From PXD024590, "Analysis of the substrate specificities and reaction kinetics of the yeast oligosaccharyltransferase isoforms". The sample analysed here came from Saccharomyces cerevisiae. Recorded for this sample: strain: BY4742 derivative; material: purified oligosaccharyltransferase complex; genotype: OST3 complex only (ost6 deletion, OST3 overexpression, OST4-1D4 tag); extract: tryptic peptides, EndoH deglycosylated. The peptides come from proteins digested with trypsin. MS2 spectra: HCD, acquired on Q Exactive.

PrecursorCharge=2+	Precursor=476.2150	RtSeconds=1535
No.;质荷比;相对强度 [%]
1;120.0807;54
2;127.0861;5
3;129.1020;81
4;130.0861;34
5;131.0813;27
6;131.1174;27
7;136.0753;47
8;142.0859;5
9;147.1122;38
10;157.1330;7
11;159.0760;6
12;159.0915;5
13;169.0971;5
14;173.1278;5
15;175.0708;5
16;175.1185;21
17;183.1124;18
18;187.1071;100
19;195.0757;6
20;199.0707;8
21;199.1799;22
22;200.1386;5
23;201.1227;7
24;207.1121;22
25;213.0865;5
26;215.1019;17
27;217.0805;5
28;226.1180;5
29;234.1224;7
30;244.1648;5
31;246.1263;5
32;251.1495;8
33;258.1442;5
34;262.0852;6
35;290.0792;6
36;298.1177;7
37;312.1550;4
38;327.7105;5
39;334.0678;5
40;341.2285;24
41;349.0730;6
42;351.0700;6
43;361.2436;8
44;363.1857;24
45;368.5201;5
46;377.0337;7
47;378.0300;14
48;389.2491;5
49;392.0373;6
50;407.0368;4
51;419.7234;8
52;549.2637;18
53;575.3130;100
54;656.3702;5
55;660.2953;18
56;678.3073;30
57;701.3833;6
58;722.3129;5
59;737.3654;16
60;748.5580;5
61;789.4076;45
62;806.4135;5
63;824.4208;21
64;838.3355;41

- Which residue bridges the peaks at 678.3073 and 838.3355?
  The residue mass of cysteine (C) with carbamidomethylation is 160.0306, which matches the gap of 160.0282.

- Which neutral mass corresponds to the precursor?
  Mass (neutral) 950.415 Da, computed as (m/z − 1.00728) × 2.

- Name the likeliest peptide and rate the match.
  #1 LC(+57.02)EWSEK (prob. 0.99)

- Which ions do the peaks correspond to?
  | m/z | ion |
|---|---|
| 129.1020 | y1-H2O |
| 838.3355 | y6 |
| 147.1122 | y1 |
| 130.0861 | y1-NH3 |
| 678.3073 | y5 |
| 363.1857 | y3 |
| 660.2953 | y5-H2O |
| 549.2637 | y4 |
| 246.1263 | a2 |
| 159.0915 | imm. W |
| 258.1442 | y2-H2O |

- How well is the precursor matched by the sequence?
  The theoretical m/z is 476.2157, which gives an error of -1.4 ppm.

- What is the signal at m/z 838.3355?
  At m/z 838.3355: y6, corresponding to the last 6 residues (CEWSEK), charge 1+.

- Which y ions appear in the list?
  y1, y3, y4, y5 and y6.

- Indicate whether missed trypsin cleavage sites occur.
  Missed cleavages: none.